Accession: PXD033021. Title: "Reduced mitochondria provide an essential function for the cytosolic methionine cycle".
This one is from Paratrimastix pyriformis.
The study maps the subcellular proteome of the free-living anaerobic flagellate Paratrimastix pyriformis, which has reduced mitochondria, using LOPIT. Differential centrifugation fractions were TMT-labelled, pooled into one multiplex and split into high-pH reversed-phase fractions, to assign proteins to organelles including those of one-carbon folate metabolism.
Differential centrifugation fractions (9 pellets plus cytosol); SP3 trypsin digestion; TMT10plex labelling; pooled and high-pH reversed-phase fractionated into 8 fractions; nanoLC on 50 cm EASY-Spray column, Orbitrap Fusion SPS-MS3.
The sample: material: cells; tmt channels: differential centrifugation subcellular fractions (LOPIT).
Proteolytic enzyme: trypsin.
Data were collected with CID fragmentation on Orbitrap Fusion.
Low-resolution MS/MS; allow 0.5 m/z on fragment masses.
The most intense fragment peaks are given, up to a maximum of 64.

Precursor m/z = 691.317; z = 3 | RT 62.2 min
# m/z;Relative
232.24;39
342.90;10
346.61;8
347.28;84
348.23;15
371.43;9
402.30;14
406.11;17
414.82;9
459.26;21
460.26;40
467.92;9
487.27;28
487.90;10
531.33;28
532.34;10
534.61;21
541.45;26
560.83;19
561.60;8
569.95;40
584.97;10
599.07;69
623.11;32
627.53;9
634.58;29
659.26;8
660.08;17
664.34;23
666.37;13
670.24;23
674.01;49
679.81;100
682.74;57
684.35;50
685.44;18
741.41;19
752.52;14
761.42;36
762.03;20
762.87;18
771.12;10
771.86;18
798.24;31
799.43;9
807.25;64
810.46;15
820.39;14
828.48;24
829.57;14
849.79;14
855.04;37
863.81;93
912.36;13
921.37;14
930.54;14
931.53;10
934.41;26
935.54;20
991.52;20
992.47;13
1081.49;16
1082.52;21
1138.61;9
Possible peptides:
#1 (tmt)-TAGPQGSYM(ox)NEC(cam)AIDGR	confident, 99%
Calculated mass: 2070.9302 Da; Share of listed intensity explained: 51%; Cleavages seen: 12 of 16; Observed mass: 2070.929 Da; Order taken from the database: T1-A2, P4-Q5, E11-C12, G16-R17
Peak assignments: b14++ = 863.81, y3 = 347.28, y14++ or b13++ = 807.25, b5 = 684.35, b9++ = 569.95, y4 = 460.26, y2 = 232.24, y10++ = 623.11, b8-H2O++ = 487.27, y5 = 531.33, y8 = 934.41, y9++ = 541.45, b7 = 828.48, b3 = 459.26, b8 = 991.52, y8 iso1 = 935.54, b6 = 741.41, b9-H2O++ = 560.83, b5 iso1 = 685.44, y9 = 1081.49, b7-H2O = 810.46, b2 = 402.30, b7 iso1 = 829.57, y7 = 820.39, b8 iso1 = 992.47, y11++ or b5-H2O = 666.37, y5 iso1 = 532.34, b9 = 1138.61, y8++ = 467.92